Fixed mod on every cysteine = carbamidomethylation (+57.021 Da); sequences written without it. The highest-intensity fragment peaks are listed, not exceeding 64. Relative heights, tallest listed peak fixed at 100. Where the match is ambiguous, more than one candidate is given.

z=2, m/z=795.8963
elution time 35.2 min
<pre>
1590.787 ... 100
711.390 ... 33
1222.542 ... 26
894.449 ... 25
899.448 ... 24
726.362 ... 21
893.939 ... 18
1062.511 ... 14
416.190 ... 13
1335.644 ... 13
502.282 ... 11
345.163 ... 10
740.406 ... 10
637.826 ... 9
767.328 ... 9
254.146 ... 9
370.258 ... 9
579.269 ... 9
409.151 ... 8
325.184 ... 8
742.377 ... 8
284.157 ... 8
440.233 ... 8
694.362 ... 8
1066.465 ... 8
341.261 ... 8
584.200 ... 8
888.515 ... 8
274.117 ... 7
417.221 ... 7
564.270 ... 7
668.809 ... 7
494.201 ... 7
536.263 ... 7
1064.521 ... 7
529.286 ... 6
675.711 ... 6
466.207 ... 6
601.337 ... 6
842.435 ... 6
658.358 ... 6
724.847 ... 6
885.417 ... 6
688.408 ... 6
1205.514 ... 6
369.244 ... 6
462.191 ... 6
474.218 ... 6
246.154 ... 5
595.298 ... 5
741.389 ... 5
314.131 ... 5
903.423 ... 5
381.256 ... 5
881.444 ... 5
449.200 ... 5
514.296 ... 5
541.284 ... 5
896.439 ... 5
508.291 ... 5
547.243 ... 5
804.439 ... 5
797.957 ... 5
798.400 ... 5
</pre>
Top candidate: AAILCYGMGLTQHR - 0.99
Modified residues: only the fixed ones
Formula: C68H111N21O19S2
Calculated mass: 1589.7807 Da
Matched intensity: 42%
Backbone bonds with an ion: 9 of 13
Observed mass: 1589.778 Da
Order not shown by the fragments: G9-L10, Q12-R14
Labelled peaks: 369.244 b4; 409.151 int. YGMG; 440.233 y3; 529.286 b5; 541.284 y4; 694.362 y6-NH3; 711.390 y6; 724.847 y12++; 842.435 y7; 881.444 y8-H2O; 899.448 y8; 1062.511 y9; 1205.514 y10-NH3; 1222.542 y10; 1335.644 y11; 1590.787 p

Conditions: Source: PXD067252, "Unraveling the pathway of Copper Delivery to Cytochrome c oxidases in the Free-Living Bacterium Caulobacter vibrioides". The sample material stems from Caulobacter vibrioides NA1000. Sample details: strain: NA1000; material: whole cells. Protein digestion was performed with trypsin. The peptides were measured on timsTOF Pro.